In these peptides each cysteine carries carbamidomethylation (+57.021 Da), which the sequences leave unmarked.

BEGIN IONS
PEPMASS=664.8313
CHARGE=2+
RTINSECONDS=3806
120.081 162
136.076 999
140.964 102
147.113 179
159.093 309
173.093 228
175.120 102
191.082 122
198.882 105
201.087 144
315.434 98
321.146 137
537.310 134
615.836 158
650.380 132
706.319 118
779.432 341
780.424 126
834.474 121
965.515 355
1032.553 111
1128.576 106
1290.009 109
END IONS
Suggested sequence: EAYWEINYIK
Match probability: 0.99
PTMs: none; Chemical formula: C64H89N13O18; Calculated monoisotopic mass: 1327.6449 Da; Intensity explained: 65%; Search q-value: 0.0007; Order not fixed by the main ion series: E1-A2, N7-I9
What each peak is:
* 147.113 = y1
* 537.310 = y4
* 650.380 = y5
* 779.432 = y6
* 965.515 = y7
* 1128.576 = y8
* 201.087 = b2
* 173.093 = a2
* 136.076 = immonium Y
* 159.093 = immonium W

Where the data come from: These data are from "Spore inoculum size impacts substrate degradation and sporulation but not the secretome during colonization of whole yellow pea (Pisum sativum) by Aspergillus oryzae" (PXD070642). Species listed for the study: Lathyrus oleraceus and Aspergillus oryzae RIB40. Conditions of this sample: material: aqueous extract of colonized pea; time: 7 days; medium: whole yellow pea (solid-state fermentation). Proteins were digested with trypsin. Data were collected on Orbitrap Exploris 480.